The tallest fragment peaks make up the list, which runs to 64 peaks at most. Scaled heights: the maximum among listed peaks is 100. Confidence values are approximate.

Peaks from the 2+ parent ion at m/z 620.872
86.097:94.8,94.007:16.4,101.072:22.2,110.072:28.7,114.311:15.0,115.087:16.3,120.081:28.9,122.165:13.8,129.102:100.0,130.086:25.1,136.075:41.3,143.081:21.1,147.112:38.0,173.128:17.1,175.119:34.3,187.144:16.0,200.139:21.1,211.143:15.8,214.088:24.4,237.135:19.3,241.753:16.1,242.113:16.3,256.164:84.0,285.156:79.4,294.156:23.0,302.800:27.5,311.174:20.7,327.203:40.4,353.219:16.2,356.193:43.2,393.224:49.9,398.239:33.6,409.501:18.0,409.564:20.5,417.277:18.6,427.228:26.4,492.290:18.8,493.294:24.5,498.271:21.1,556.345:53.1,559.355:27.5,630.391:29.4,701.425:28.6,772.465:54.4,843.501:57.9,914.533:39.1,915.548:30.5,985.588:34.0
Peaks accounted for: [(147.112, "y1 +K"), (417.277, "y4 +AKA"), (559.355, "y6 +AA"), (630.391, "y7 +A"), (701.425, "y8 +A"), (772.465, "y9 +A"), (843.501, "y10 +A"), (914.533, "y11 +A"), (985.588, "y12 +A"), (493.294, "y12++"), (143.081, "b2 +AA"), (256.164, "b3 +I"), (327.203, "b4 +A"), (398.239, "b5 +A"), (129.102, "y1-H2O"), (130.086, "y1-NH3"), (200.139, "y2-H2O"), (115.087, "a2"), (285.156, "AAAA internal"), (86.097, "L/I immonium")]
Peptide matches:
1. AAIAAAAAAAAAKAK: 0.99
Modifications: none | Chemical formula: C54H97N17O16 | Bonds covered: 10 of 14 | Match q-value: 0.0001 | Order taken from the database: A12-A14

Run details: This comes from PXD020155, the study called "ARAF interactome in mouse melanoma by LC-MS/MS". Taxon: Mus musculus. The sample: strain: NRAS-mutated mouse melanoma cells; material: cultured melanoma cells; medium: HAM F-12 with 10% fetal bovine serum; extract: anti-ARAF immunoprecipitation, on-bead tryptic digest. The enzyme used for digestion was trypsin. Acquired on Q Exactive HF-X with HCD.